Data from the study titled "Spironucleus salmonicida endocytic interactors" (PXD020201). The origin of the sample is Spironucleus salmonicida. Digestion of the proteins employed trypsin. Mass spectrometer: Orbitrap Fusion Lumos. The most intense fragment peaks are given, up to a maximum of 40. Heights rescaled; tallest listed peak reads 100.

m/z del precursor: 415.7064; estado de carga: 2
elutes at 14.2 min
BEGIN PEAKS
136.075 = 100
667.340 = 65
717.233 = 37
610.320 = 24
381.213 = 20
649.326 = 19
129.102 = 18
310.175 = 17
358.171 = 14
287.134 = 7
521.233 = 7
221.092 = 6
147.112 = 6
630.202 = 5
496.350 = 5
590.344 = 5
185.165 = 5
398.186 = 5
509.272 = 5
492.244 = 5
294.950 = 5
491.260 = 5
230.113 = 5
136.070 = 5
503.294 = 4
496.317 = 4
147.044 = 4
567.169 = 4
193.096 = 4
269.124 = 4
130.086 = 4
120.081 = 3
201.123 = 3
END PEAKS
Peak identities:
129.102: y1-H2O
130.086: y1-NH3
136.075: immonium Y
147.112: y1
193.096: a2
221.092: b2
230.113: TQ internal
269.124: GTQ-H2O internal
287.134: GTQ internal
310.175: y2
358.171: GTQA internal
381.213: y3
491.260: y4-H2O
492.244: y4-NH3
509.272: y4
521.233: b5
610.320: y5
649.326: y6-H2O
667.340: y6
Match: YGTQAYK
Confidence: 99%
Mods: none | Formula: C38H55N9O12 | Precursor error: +1.5 ppm | Intensity explained: 78% | Bond coverage: 6 of 6 | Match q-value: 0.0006 | From protein: Dynein heavy chain (SS50377_10599, V6M6R8) | Position in protein: 3276-3282 | Neutral mass: 829.398 Da | Order not shown by the fragments: none